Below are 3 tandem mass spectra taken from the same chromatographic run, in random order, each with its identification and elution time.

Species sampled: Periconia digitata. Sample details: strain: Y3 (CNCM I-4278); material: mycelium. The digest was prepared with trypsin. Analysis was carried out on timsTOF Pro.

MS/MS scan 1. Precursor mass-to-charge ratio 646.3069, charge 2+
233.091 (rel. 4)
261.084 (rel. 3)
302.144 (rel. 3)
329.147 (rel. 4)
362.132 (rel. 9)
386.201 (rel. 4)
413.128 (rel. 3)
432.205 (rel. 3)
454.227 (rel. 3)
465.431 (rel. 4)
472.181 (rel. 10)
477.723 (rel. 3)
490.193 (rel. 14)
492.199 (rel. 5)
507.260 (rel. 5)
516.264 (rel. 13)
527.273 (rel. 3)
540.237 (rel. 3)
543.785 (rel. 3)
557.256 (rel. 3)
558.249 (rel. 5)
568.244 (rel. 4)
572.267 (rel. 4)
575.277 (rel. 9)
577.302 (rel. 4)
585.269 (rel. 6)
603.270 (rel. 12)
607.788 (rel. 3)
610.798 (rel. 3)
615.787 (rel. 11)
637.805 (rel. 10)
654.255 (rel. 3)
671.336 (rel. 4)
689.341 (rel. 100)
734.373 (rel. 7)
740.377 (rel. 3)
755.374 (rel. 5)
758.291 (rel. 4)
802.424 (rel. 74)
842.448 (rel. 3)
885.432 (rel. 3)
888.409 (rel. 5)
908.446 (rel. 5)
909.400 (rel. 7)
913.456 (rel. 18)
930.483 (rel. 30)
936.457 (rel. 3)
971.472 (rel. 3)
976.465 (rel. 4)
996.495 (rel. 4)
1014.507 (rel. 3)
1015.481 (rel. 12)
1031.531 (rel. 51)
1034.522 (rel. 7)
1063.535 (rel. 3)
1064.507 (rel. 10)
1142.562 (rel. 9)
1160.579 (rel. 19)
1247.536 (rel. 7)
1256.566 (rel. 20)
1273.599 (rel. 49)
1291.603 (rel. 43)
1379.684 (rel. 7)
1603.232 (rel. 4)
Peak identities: y6 = 689.341 | y7 = 802.424 | y8 = 930.483 | y9 = 1031.531 | y9^2+ = 516.264 | y10 = 1160.579 | b2 = 261.084 | b3 = 362.132 | b4 = 490.193 | b5 = 603.270 | b8 = 888.409 | y3-18 = 386.201 | y6-18 = 671.336 | y8-17 = 913.456 | y9-17 = 1014.507 | y9-18^2+ = 507.260 | y10-18 = 1142.562 | y10-17^2+ = 572.267 | b4-18 = 472.181 | b5-18 = 585.269 | b7-17 = 758.291 | a2 = 233.091 | a5 = 575.277 | prec-17^2+ = 637.805 | prec = 1291.603
Best match: METQIN[Deamidated]GIQEK (confidence 0.98)
Retention time: 16.3 min

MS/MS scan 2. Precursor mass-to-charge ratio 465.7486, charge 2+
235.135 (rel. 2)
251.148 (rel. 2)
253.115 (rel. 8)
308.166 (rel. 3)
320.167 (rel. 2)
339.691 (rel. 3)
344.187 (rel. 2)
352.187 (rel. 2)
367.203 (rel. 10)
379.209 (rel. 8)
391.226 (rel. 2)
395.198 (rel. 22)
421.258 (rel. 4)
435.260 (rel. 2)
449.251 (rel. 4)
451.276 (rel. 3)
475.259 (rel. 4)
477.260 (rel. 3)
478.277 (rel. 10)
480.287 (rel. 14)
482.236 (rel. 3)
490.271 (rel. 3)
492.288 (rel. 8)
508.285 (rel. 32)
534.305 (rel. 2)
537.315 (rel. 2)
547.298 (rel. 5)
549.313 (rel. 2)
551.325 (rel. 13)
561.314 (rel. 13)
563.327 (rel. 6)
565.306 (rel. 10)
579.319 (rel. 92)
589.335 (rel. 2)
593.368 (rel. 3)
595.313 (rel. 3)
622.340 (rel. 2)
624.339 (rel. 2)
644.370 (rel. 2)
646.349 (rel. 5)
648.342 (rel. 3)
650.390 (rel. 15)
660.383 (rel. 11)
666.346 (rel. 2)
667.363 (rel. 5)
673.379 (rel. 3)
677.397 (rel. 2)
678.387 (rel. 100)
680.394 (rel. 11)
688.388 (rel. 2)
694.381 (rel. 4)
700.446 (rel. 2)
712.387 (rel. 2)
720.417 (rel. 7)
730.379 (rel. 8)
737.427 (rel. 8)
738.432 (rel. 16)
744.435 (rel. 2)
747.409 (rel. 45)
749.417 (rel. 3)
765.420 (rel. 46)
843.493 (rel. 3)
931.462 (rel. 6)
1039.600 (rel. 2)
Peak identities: y2 = 253.115 | y3 = 352.187 | y7 = 730.379 | b4 = 395.198 | b5 = 508.285 | b6 = 579.319 | b7 = 678.387 | b7^2+ = 339.691 | b8 = 765.420 | y7-18 = 712.387 | b5-18 = 490.271 | b6-18 = 561.314 | b7-18 = 660.383 | b8-18 = 747.409 | a4 = 367.203 | a5 = 480.287 | a6 = 551.325 | a7 = 650.390 | a8 = 737.427 | internal-HL = 251.148
Best match: SLGHLAVSF (confidence 0.99)
Retention time: 30.2 min

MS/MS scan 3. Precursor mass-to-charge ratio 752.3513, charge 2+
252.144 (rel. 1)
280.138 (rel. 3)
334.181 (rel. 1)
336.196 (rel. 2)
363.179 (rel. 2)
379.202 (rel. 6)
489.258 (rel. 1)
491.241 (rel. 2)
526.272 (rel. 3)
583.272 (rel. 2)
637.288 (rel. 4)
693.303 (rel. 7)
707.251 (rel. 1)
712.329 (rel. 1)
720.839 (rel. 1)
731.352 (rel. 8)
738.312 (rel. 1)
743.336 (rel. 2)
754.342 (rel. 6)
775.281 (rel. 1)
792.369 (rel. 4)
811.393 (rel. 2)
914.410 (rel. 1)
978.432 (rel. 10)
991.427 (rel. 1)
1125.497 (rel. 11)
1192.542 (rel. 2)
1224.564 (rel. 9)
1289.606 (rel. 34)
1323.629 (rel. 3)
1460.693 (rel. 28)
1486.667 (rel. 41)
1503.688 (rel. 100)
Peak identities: y4 = 491.241 | y6 = 693.303 | y7 = 792.369 | y9 = 978.432 | y10 = 1125.497 | y11 = 1224.564 | y12 = 1323.629 | b2 = 280.138 | b3 = 379.202 | b4 = 526.272 | b6 = 712.329 | b7 = 811.393 | a2 = 252.144 | prec = 1503.688
Best match: [Carbamyl]-HVVFGEVSDQESK (confidence 0.85); else something else (confidence 0.15)
Retention time: 22.5 min